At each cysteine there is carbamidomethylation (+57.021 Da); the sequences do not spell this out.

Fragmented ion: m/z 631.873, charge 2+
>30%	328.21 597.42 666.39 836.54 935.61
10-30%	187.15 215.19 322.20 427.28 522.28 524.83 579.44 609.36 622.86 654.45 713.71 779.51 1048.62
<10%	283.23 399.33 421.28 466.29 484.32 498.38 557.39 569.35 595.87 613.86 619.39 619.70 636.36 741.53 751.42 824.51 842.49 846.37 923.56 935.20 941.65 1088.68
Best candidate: TLLVGLGSTVFR
Conf.: 0.99
Modified residues: none | Molecular formula: C58H99N15O16 | Calculated mass: 1261.7394 Da | Explained intensity: 91% | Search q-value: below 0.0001
Ions assigned: y8 = 836.54, y6 = 666.39, b6 = 597.42, y9 = 935.61, b3 = 328.21, y10 2+ = 524.83, b4 = 427.28, y5 = 609.36, y10 = 1048.62, precursor-H2O 2+ = 622.86, b2 = 215.19, y7 = 779.51, b6-H2O = 579.44, y2 = 322.20, a2 = 187.15, b7 = 654.45, y4 = 522.28, y3 = 421.28, b8 = 741.53, b5 = 484.32, b7-H2O = 636.36, a4 = 399.33, b10-H2O = 923.56, b10 = 941.65, b5-H2O = 466.29, a6 = 569.35, b9 = 842.49, b11 = 1088.68, b9-H2O = 824.51

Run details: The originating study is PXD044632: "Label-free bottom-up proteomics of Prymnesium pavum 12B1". In terms of species, the sample is from Prymnesium parvum. The sample: strain: 12B1; material: lyophilized cell pellet; extract: tryptic peptides (urea/SDS lysate). Protein digestion was performed with trypsin. The mass spectrometer used was Orbitrap Fusion, with CID as the fragmentation method. Fragment tolerance: 0.5 m/z.